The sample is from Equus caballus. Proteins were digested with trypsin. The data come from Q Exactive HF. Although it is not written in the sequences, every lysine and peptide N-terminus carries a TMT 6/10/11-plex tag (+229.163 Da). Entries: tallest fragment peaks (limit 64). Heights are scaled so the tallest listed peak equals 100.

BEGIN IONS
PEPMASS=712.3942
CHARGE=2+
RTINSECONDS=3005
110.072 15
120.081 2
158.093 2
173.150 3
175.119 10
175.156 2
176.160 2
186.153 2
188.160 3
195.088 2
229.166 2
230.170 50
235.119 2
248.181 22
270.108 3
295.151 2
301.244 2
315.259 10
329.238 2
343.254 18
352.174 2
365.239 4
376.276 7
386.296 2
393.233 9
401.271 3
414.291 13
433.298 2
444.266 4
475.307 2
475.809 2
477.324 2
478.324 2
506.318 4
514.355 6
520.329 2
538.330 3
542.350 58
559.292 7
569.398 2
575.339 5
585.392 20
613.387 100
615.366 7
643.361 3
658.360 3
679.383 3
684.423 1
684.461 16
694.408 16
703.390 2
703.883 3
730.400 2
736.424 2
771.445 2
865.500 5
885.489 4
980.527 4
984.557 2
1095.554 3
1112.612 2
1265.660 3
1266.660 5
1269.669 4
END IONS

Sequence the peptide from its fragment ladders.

Given a precursor m/z of 712.3942 and a charge of 2+, the neutral mass equals 1422.774 Da.

y series (read from the C-terminus; start 19.018, water plus a proton):
y1 175.119: +156.101 = R
y(n) 865.500: +690.381 = unidentified residues
y(n) 980.527: +115.027 = D
y(n) 1095.554: +115.027 = D
Mass difference, last y ion to MH+: 328.23 = V with the terminal +229.16

b ladder, starting at 1.007 for a proton, read from the N-terminus:
b1 329.238: +328.231 = V with the terminal +229.16
b2 444.266: +115.028 = D
b3 559.292: +115.026 = D
b4 658.360: +99.068 = V
b5 771.445: +113.085 = L/I
b6 885.489: +114.044 = N
b7 984.557: +99.068 = V
b(n) 1112.612: +128.055 = possibly Q, or A + G (order not shown)
Going from the last b ion to the whole peptide (MH+ minus water): 293.16 = possibly H + R (order not shown)

Between the cleavages of b 1112.612 and y 175.119, by the precursor mass: 137.06 = H

Sequence with mass gaps: VDDVLNV<128.055>HR. I and L are not distinguished.

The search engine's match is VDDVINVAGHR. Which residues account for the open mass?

AG weighs 128.059, for the gap of 128.055.
The peptide's calculated mass is 1422.778 Da.

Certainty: high, 99%
Assigned peaks:
110.07: imm. H
158.09: y1-NH3
175.12: y1
230.17: cleaved tag
295.15: y2-NH3
301.24: a1
329.24: b1
352.17: y3-NH3
444.27: b2
559.29: b3
658.36: b4
703.39: p-H2O++
703.88: p-NH3++
771.45: b5
865.50: y8
885.49: b6
980.53: y9
984.56: b7
1095.55: y10
1112.61: b9